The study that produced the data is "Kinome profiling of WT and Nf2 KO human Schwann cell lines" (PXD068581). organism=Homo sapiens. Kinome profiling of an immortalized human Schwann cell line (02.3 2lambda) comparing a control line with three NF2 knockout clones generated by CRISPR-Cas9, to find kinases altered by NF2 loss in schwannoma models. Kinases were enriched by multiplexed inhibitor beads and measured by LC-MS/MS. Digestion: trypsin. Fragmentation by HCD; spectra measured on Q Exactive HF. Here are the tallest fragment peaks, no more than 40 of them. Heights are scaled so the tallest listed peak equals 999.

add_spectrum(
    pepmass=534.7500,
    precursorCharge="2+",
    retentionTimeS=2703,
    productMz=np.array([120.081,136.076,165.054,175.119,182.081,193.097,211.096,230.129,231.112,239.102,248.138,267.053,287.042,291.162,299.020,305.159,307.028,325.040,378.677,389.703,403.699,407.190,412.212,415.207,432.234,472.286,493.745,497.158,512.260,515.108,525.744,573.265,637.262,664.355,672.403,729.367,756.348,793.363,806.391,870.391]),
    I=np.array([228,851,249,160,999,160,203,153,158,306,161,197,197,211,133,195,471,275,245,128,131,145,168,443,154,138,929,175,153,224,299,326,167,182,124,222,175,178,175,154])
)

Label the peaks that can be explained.
182.081: y1 +Y
239.102: y2 +G
637.262: y6
793.363: y7 +R
432.234: b3 +QFR
573.265: y6-CH4SO
729.367: y7-CH4SO
415.207: b3-NH3
512.260: b4-NH3
305.159: b5-NH3++
756.348: b6-NH3
378.677: b6-NH3++
407.190: b7-NH3++
870.391: b8-NH3
248.138: a2
525.744: precursor-H2O++
120.081: imm. F
136.076: imm. Y

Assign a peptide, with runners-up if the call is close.
QFRPPM[Oxidation]GGY 98%